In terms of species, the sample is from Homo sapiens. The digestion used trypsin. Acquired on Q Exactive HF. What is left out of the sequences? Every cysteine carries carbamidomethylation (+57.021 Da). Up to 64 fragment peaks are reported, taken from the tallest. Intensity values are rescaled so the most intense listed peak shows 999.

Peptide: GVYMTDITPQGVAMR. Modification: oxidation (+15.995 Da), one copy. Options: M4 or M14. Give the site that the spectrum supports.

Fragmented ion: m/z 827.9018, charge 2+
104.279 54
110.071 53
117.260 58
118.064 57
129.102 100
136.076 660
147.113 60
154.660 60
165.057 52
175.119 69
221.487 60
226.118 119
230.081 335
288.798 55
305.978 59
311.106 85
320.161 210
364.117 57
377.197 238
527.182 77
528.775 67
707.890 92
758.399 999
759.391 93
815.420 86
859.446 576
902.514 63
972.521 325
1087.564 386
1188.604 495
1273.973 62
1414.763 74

GVYM(+15.99)TDITPQGVAMR, with M4 as the site. Ion evidence (y7 at 758.399, y8 at 859.446 and y11 at 1188.604) fits M4, not M14.

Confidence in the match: almost certain
What each peak is:
129.102 a2
136.076 imm. Y
175.119 y1
226.118 int. PQ
311.106 int. YM(+15.99)
320.161 b3
364.117 int. M(+15.99)TD
377.197 y3
527.182 int. YM(+15.99)TD
758.399 y7
859.446 y8
1087.564 y10
1188.604 y11